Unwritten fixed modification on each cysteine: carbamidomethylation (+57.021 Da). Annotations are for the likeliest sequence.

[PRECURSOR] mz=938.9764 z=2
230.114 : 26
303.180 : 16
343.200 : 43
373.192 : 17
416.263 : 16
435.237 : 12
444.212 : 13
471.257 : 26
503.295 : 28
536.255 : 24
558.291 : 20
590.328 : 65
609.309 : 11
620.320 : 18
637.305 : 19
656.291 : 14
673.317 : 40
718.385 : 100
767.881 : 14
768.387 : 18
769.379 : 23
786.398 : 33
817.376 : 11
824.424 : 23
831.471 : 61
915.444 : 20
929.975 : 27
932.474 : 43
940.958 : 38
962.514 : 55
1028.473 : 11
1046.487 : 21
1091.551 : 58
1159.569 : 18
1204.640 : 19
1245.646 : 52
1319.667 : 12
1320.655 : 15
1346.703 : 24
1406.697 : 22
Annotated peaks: b2 = 230.114; y2 = 303.180; b3 = 343.200; int MLQ = 373.192; y3 = 416.263; int LQSD = 444.212; b4 = 471.257; y4 = 503.295; b5 = 558.291; y5 = 590.328; b6-NH3 = 656.291; b6 = 673.317; y6 = 718.385; y13++ = 767.881; b7-H2O = 768.387; b7-NH3 = 769.379; b7 = 786.398; y14++ = 824.424; y7 = 831.471; b8 = 915.444; precursor-H2O++ = 929.975; y8 = 962.514; b9-H2O = 1028.473; b9 = 1046.487; y9 = 1091.551; b10 = 1159.569; y10 = 1204.640; y11 = 1319.667; y12 = 1406.697
Candidates:
  TQLQSDIEMLQSSIQR (prob. 0.99)
Modifications: none
Molecular formula: C77H133N23O29S
Monoisotopic mass: 1875.9360 Da
Bonds covered: 13 of 15
Residues the ladder does not order: T1-Q2, Q15-R16

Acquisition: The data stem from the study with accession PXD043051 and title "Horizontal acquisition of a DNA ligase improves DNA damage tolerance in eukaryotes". Organism: Adineta vaga. The sample: material: whole animal soluble protein extract. The sample was digested using trypsin. These spectra were measured on timsTOF Pro.